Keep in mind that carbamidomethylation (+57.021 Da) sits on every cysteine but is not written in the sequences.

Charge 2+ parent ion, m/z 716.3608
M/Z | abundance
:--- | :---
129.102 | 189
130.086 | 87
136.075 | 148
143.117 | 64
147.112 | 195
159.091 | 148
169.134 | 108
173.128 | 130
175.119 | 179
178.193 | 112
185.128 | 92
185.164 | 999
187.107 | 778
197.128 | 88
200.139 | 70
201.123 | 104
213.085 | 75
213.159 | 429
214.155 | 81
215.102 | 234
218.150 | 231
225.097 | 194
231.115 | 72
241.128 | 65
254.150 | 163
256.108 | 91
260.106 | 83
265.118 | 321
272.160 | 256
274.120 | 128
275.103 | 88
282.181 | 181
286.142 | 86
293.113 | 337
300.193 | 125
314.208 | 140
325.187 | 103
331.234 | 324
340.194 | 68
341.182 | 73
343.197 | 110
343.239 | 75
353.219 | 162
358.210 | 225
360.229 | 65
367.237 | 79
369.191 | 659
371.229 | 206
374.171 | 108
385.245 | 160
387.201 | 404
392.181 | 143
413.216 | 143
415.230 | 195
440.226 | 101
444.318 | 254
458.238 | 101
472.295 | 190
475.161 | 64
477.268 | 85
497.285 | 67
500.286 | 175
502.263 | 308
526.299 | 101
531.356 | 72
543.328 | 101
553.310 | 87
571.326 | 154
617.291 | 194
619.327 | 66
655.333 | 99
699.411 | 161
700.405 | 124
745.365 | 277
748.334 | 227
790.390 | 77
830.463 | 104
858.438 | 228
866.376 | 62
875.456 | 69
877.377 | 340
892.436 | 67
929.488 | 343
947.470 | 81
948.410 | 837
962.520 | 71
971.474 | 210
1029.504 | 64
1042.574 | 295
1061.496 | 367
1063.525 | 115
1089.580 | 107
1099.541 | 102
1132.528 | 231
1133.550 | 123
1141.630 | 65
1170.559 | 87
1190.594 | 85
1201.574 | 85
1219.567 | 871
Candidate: VISALAEMDSGPNK (confident)
Modified residues: none | Formula: C60H102N16O22S | Intensity explained: 39% | Backbone bonds with an ion: 11 of 13 | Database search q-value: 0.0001 | Protein's organism: Homo sapiens | Residues whose order the peaks leave open: V1-I2, P12-N13
Interpreted peaks: y1-H2O+ (129.102); y1-NH3+ (130.086); y1+ (147.112); a2+ (185.164); b2+ (213.159); ISA-H2O internal (254.150); ISA internal (272.160); b3-H2O+ (282.181); b3+ (300.193); y3-NH3+ (341.182); SALA internal (343.197); b4-H2O+ (353.219); y3+ (358.210); b4+ (371.229); ISAL internal (385.245); y4+ (415.230); y5+ (502.263); y6+ (617.291); y7+ (748.334); y8+ (877.377); y9+ (948.410); y10+ (1061.496); y11+ (1132.528); y12+ (1219.567)

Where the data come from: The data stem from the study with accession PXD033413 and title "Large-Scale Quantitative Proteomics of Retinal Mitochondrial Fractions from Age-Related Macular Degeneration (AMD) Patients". The sample was sourced from Homo sapiens. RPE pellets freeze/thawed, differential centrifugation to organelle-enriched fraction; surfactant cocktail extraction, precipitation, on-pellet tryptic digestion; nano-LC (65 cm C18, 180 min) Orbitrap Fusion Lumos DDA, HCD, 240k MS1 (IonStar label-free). Sample conditions: material: retinal pigment epithelium, organelle-enriched fraction; clinical group: no AMD (Minnesota Grading System stage 1). Enzymatic digestion was performed using trypsin. Instrument used: Orbitrap Fusion Lumos.